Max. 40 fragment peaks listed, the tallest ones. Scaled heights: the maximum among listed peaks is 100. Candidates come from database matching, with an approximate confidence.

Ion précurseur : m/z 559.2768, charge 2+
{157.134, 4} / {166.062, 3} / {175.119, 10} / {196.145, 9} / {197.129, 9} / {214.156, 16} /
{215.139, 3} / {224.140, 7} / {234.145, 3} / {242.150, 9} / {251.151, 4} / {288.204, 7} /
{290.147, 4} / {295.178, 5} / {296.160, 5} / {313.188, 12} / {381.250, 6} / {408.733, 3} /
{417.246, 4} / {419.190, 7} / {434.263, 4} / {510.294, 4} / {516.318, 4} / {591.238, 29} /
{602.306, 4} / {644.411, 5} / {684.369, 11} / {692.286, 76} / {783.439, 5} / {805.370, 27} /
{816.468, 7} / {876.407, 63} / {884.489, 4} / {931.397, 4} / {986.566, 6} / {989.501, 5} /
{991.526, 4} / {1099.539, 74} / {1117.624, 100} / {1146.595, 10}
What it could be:
#1 QLAITGDEDR [confident]
Monoisotopic mass: 1116.5411 Da; Precursor mass error: -1.8 ppm; Explained intensity: 51%; Bond coverage: 8 of 9; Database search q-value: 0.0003; Precursor neutral mass: 1116.539 Da; Order taken from the database: G6-D7
Peaks accounted for:
175.119  y1+
197.129  internal-IT-H2O
214.156  a2+
215.139  internal-IT
224.140  b2-H2O+
242.150  b2+
290.147  y2+
295.178  b3-H2O+
296.160  b3-NH3+
313.188  b3+
419.190  y3+
510.294  b5-NH3+
591.238  y5+
692.286  y6+
805.370  y7+
876.407  y8+
989.501  y9+

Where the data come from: The sample originates from Enterobacter cloacae. Sample details: strain: ATCC 23355; material: cell lysate; extract: streptavidin enrichment of click-labelled proteins. Peptides were produced with trypsin as the protease. Instrument: Q Exactive Plus. The peak lists were processed by MaxQuant, which moves fragments of known charge to their 1+ m/z.